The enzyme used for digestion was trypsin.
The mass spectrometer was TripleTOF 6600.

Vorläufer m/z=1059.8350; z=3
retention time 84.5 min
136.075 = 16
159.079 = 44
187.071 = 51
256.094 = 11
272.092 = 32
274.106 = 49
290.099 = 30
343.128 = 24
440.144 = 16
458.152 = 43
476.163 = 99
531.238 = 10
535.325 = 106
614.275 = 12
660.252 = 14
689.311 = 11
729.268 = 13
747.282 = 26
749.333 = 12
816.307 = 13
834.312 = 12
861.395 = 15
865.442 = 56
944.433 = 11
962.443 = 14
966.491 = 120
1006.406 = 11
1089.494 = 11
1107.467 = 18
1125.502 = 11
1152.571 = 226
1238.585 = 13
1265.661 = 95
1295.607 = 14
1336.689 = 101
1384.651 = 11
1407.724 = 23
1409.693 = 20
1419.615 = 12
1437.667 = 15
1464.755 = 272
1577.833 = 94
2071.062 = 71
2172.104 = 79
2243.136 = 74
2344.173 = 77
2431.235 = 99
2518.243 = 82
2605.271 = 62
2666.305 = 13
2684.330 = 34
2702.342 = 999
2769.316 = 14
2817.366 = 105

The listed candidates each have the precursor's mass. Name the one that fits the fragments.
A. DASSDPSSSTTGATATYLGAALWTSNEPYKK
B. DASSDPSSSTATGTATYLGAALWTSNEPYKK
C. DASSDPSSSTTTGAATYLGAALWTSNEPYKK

It is B, DASSDPSSSTATGTATYLGAALWTSNEPYKK.

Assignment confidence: confident, 99%
Fragment ions: 2702.342 y26, 1464.755 y13, 1152.571 y9, 966.491 y8, 535.325 y4, 2817.366 y27, 1336.689 y11, 476.163 b5, 2431.235 y23, 1265.661 y10, 1577.833 y14, 2518.243 y24, 2172.104 y20, 2344.173 y22, 2243.136 y21, 2071.062 y19, 2605.271 y25, 865.442 y7, 187.071 b2, 274.106 b3, 159.079 a2, 458.152 b5-18, 2684.330 y26-18, 290.099 int. SSD, 747.282 b8, 343.128 b4-18, 1407.724 y12, 136.075 immonium Y, 660.252 b7, 729.268 b8-18, 816.307 b9-18, 834.312 b9, 256.094 b3-18, 1006.406 b11